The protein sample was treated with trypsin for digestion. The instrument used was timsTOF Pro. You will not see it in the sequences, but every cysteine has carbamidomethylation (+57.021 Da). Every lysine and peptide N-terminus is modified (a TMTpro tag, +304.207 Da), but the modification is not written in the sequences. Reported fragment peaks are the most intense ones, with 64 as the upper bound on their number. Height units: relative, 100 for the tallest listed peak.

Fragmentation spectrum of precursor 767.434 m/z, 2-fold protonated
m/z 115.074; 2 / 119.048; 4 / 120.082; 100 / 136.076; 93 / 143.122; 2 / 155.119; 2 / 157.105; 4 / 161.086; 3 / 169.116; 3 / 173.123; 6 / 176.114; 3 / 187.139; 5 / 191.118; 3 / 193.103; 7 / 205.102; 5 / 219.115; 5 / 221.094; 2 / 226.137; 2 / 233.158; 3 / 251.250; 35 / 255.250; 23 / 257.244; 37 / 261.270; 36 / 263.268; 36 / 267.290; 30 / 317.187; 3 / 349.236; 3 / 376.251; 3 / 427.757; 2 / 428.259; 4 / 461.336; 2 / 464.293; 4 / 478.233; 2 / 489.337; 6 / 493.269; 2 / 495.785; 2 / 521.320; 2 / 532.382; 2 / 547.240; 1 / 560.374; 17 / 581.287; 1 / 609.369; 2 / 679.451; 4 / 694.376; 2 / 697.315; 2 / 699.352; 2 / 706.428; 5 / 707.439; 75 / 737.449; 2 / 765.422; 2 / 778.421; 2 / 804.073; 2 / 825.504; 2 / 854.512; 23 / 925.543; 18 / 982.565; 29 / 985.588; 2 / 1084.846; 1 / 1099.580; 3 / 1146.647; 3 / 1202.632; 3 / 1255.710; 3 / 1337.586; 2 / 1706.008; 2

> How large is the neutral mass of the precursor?
Neutral mass = 2 × (m/z − 1.00728) = 1532.853 Da.

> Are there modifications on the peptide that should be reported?
No, none to report.

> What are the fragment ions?
120.082 -> immonium F; 136.076 -> immonium Y; 376.251 -> b1; 461.336 -> a2; 489.337 -> b2; 532.382 -> a3; 560.374 -> b3; 707.439 -> b4; 854.512 -> b5; 925.543 -> b6; 982.565 -> b7; 1202.632 -> b9

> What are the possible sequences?
ALAFFAGYGVTL
Confidence: 99%

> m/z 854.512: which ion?
That's b5 at m/z 854.512, in other words the first 5 residues (ALAFF), charge 1+.